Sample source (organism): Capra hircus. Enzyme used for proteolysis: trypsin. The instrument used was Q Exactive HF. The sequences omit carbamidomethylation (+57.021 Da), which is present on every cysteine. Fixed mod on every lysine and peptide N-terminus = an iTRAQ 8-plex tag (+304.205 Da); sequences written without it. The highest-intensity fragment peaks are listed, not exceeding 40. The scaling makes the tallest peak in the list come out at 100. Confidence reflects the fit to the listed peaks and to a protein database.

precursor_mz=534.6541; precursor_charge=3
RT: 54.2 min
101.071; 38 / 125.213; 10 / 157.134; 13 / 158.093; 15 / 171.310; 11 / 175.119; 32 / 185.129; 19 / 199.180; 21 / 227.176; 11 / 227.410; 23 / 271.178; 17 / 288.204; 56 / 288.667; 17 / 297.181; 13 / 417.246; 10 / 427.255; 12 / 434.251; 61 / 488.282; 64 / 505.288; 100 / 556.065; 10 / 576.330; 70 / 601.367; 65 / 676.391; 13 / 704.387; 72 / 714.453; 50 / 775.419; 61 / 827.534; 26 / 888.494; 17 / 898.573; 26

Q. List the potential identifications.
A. EAAQALLLAELR
Confidence in the match: 99%
Alternatives: none

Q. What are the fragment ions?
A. 101.071 imm. Q, 157.134 int AL-28, 158.093 y1-17, 175.119 y1, 185.129 int AL, 199.180 int LL-28, 227.176 int LL, 271.178 y2-17, 288.204 y2, 417.246 y3, 427.255 int LLAE, 434.251 b1, 488.282 y4, 505.288 b2, 576.330 b3, 601.367 y5, 676.391 a4, 704.387 b4, 714.453 y6, 775.419 b5, 827.534 y7, 898.573 y8

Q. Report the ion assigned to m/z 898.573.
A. m/z 898.573 represents y8, namely the last 8 residues (ALLLAELR), charge 1+.